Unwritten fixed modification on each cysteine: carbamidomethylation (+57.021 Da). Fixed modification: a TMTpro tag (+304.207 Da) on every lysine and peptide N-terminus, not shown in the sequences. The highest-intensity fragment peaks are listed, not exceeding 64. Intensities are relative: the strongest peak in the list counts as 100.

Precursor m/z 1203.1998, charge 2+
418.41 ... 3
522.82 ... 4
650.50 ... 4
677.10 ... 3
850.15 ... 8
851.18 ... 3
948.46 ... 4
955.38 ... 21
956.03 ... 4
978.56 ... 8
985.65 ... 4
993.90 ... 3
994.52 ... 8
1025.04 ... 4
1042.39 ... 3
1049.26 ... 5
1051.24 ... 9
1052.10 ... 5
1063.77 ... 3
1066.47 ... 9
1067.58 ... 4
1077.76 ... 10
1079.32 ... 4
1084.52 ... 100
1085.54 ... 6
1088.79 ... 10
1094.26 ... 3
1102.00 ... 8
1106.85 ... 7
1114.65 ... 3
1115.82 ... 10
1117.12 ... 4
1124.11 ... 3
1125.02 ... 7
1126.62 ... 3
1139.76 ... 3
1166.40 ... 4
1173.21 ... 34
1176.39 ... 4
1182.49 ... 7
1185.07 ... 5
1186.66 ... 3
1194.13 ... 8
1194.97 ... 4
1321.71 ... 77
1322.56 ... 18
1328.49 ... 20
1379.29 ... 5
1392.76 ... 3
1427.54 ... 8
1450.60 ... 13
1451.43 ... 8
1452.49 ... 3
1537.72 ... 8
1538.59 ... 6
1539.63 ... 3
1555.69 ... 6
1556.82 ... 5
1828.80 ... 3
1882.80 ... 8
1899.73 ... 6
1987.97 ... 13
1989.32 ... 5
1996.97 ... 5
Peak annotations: 955.38 is y5 | 1084.52 is y6 | 1328.49 is y8 | 1427.54 is y9 | 1555.69 is y10 | 1987.97 is y11 | 994.52 is y11(2+) | 978.56 is b3 | 1077.76 is b4 | 1321.71 is b6 | 1450.60 is b7 | 1882.80 is b8 | 1996.97 is b9 | 1115.82 is b11(2+) | 1066.47 is y6-H2O | 1182.49 is y7-NH3 | 1537.72 is y10-H2O | 1194.13 is p-H2O(2+) | 1067.58 is y6-H2O+i | 1085.54 is y6+i | 1322.56 is b6+i | 1451.43 is b7+i | 1556.82 is y10+i
First choice: LKQVEDEKNSFR
Certainty: 99%
Modifications: only the fixed ones; Chemical formula: C88[13C]21H180N22[15N]6O31; Monoisotopic mass: 2404.3896 Da; Mass error: -1.9 ppm; Cleavages seen: 9 of 11; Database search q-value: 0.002; From protein: Myosin-9 (MYH9, P35579); Taxon: Homo sapiens; Order not shown by the fragments: E5-D6, S10-F11

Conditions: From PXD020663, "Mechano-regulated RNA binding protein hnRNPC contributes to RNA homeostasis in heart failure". The sample was obtained from Homo sapiens. Proteins were cut into peptides with trypsin. These are CID spectra acquired on Orbitrap Fusion Lumos. MS2 resolution: low (0.5 m/z tolerance).